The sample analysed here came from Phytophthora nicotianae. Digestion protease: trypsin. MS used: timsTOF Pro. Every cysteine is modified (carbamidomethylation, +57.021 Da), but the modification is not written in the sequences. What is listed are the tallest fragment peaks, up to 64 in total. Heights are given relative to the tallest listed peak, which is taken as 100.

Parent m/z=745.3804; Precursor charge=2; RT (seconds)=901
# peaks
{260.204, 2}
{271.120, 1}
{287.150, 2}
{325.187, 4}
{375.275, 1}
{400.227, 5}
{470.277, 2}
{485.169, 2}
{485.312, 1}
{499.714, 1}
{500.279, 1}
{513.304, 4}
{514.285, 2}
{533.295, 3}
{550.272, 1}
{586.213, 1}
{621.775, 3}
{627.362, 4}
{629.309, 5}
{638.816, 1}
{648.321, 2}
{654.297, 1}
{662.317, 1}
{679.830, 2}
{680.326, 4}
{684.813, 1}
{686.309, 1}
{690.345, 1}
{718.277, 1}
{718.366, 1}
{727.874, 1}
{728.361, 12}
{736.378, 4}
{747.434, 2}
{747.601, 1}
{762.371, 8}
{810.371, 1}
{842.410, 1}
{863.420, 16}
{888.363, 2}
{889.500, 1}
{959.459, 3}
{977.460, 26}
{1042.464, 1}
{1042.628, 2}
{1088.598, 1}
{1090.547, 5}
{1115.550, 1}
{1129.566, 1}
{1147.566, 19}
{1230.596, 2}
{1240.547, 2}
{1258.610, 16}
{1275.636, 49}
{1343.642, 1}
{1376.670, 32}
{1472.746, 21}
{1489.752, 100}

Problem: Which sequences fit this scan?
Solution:
* ITQGLNTNDSADLK: almost certain, 99%

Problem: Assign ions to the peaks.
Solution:
y5 533.295
y6 648.321
y7 762.371
y8 863.420
y9 977.460
y10 1090.547
y11 1147.566
y12 1275.636
y13 1376.670
b4 400.227
b5 513.304
b6 627.362
b11 1115.550
b13 1343.642
y9-H2O 959.459
y11-H2O 1129.566
y12-NH3 1258.610
y12-H2O++ 629.309
y13-H2O++ 679.830
y13-NH3++ 680.326
b3-H2O 325.187
a5 485.312
precursor-H2O++ 736.378
precursor 1489.752

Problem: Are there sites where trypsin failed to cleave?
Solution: No site was missed.

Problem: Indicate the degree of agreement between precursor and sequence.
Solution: Calculated m/z: 745.3783; error: +2.8 ppm.